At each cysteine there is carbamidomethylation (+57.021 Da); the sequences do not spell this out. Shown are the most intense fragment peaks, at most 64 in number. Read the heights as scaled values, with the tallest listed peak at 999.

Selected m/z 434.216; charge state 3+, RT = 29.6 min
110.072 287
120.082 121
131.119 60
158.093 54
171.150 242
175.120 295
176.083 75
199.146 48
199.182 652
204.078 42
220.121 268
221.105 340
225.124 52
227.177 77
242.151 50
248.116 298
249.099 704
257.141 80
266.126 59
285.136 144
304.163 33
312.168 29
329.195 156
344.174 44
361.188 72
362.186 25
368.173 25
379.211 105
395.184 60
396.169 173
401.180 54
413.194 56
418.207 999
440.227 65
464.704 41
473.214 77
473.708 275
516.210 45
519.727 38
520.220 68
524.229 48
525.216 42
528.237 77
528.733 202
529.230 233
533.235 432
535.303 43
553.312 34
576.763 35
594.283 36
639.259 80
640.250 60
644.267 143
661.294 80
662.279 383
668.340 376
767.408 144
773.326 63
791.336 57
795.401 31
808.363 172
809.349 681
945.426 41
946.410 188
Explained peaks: y1 = 175.120 | y2 = 304.163 | y3 = 361.188 | y4 = 418.207 | y5 = 533.235 | y6 = 662.279 | y7 = 809.349 | y8 = 946.410 | y8^2 = 473.708 | y10^2 = 594.283 | b2 = 227.177 | y1-NH3 = 158.093 | y4-NH3 = 401.180 | y5-NH3 = 516.210 | y6-H2O = 644.267 | y7-H2O = 791.336 | y7-H2O^2 = 396.169 | y8-H2O^2 = 464.704 | y9-H2O^2 = 528.733 | y9-NH3^2 = 529.230 | a2 = 199.182 | internal LQ = 242.151 | internal HF-CO = 257.141 | internal QH = 266.126 | internal HF = 285.136 | internal LQH = 379.211 | internal QHF = 413.194 | imm H = 110.072 | imm F = 120.082
Assignment: LLQHFQ(+0.98)DGGER, probability 0.90 / LLQ(+0.98)HFQDGGER, probability 0.10
These differ only in where the modification sits.
PTMs: deamidation on Q6
Chemical formula: C56H85N17O19
Monoisotopic mass: 1299.6208 Da
Bond coverage: 10 of 10
Taxon: Homo sapiens
Residues whose order the peaks leave open: none

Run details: Species of origin: Homo sapiens. Protein cleavage by trypsin. Fragmentation by HCD.